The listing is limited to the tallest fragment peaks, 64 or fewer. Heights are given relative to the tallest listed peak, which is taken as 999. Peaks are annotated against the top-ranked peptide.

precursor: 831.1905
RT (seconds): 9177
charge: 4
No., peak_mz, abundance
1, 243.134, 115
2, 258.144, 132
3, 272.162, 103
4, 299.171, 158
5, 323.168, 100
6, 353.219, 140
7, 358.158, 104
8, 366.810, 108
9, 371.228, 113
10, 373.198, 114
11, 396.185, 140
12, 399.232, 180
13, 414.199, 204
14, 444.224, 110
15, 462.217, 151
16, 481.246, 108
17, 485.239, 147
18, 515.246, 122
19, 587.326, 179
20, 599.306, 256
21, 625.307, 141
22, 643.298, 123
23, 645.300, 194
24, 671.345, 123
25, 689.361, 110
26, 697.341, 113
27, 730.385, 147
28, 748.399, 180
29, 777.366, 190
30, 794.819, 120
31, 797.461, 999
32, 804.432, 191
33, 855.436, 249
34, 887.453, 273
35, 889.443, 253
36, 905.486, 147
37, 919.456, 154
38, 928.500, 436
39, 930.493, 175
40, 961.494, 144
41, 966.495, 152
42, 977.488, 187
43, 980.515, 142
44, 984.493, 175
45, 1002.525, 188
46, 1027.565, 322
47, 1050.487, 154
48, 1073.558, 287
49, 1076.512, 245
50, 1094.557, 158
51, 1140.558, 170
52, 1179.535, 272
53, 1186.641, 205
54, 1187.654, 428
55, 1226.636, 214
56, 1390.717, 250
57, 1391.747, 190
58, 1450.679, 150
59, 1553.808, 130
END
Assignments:
- 587.326: y5
- 797.461: y7 +PL
- 399.232: y7++
- 928.500: y8 +M
- 1027.565: y9 +V
- 966.495: y18++
- 1002.525: b8
- 1073.558: b9 +A
- 1186.641: b10 +L
- 1390.717: b12 +FG
- 1553.808: b13 +Y
- 855.436: b15++ +VG
- 258.144: int(VGT)
- 299.171: int(QAV)
- 414.199: int(PTSQ)
Proposed peptide: LIEEDRVFALFGYVGTPTSQAVMPLVNQAR
Certainty: 0.90
Could also be: -
Modifications: none
Chemical formula: C150H237N39O44S
Precursor error: +3.1 ppm
Bond coverage: 10 of 29
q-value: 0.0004
Protein match: ABC-type branched-chain amino acid transport system, periplasmic component (Rmet_3153, Q1LIK1)
Location: 109-138
Observed mass: 3320.733 Da
Order taken from the database: L1-F8, F11-G12, V14-G15, T16-A21, P24-L25, V26-R30

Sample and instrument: Organism(s): Cupriavidus metallidurans CH34. Sample details: medium: Tris-buffered mineral salt medium with sodium gluconate. Digestion protease: trypsin. Instrument: Orbitrap Exploris 480 (fragmentation by HCD).